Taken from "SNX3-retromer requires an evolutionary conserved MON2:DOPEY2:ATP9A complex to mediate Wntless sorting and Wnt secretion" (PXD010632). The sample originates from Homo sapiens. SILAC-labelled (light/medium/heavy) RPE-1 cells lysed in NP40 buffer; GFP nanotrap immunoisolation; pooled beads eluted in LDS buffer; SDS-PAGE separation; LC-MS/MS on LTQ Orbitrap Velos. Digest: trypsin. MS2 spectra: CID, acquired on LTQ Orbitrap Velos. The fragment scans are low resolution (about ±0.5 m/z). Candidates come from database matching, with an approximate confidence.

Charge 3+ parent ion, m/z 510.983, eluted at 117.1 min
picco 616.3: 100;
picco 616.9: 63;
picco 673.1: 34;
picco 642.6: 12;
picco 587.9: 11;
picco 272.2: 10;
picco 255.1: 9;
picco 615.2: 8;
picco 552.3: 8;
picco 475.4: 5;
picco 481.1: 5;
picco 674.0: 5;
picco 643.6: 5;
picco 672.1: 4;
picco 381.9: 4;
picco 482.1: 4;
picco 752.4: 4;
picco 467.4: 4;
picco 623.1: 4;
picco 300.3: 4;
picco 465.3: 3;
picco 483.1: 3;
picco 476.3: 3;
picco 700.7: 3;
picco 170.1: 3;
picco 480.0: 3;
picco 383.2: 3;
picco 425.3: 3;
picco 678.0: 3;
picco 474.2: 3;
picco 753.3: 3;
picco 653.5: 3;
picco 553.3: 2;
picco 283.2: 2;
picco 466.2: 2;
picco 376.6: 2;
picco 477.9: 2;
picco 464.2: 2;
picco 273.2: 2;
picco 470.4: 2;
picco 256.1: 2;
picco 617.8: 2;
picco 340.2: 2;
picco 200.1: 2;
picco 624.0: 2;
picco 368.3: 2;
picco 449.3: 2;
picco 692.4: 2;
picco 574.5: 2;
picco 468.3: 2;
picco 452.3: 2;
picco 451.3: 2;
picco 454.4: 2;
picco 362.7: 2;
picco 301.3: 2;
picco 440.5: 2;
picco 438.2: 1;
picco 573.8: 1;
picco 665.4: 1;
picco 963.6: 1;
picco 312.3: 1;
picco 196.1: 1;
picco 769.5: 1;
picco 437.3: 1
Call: WLGFR[Label:13C(6)15N(4)]VPLAIVNK[Label:13C(6)15N(2)]
Probability correct: 0.99
Modified residues: a heavy SILAC label on R5 and a heavy SILAC label on K13
Calculated monoisotopic mass: 1529.9201 Da
Bonds covered: 5 of 12
Protein's organism: Homo sapiens
Precursor neutral mass: 1529.927 Da
Order not shown by the fragments: F4-V6, P7-L8, A9-K13
Marked peaks: y5 552.3, y7++ 381.9, y10++ 587.9, y11++ 616.3, y12++ 673.1, b2 300.3, y4-NH3 464.2, a2 272.2, y5 isotope 553.3